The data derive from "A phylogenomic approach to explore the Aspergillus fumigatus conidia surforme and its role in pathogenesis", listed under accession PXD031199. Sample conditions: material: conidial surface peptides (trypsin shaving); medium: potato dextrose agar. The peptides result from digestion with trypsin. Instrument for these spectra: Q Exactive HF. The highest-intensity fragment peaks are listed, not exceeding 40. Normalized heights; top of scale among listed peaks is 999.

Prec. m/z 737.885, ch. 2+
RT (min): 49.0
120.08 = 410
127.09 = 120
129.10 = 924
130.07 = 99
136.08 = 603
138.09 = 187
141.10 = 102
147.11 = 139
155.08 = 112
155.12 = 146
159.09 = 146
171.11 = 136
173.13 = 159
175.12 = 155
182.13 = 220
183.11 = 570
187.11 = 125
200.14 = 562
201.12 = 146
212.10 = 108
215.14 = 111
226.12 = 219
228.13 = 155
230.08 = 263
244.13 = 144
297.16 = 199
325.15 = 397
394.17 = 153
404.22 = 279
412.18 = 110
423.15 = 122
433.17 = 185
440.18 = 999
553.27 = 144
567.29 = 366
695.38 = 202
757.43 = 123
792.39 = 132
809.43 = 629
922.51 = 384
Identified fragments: immonium Y 136.08 | a_2 183.11 | int. IN-CO 200.14 | int. IN 228.13 | int. ND 230.08 | a_3 297.16 | b_3 325.15 | y_4 404.22 | a_4 412.18 | b_4-NH3 423.15 | b_4 440.18 | b_5 553.27 | y_5 567.29 | y_6 695.38 | y_7-NH3 792.39 | y_7 809.43 | y_8 922.51
Best candidate: (pyro)-QVNDLINKYGTRA (secure, 99%)
Calculated mass: 1473.7576 Da
Matched intensity: 58%
Backbone bonds with an ion: 7 of 12
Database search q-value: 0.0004
Measured neutral mass: 1473.755 Da